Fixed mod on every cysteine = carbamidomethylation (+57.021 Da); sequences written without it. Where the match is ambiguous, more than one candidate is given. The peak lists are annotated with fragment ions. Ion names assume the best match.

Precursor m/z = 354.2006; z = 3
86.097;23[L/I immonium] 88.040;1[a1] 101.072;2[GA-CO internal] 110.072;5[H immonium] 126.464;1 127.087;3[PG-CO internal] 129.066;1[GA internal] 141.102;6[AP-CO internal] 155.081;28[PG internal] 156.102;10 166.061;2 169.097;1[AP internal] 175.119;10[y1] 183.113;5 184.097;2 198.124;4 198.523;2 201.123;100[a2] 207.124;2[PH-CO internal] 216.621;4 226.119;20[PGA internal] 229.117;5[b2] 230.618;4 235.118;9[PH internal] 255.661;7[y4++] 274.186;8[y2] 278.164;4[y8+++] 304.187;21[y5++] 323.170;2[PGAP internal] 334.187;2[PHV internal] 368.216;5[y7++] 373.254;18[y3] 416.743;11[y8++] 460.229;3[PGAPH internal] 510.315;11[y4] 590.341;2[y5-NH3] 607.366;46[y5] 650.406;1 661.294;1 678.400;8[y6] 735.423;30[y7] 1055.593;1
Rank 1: DIPGAPHVVR (high)
Elemental formula: C47H77N15O13; Precursor mass error: -2.4 ppm; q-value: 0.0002; Peptide ends: one end was not made by the enzyme; Residues whose order the peaks leave open: D1-I2

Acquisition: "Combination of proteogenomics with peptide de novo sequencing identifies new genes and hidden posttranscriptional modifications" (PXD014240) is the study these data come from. Derived from Sordaria macrospora. Recorded for this sample: strain: R19027 (wild type); genotype: wild type; genome: PRJNA391581; material: mycelium; time: 7 days; medium: BMM liquid medium; method: trypsin digestion, pH 8. The digestion used trypsin.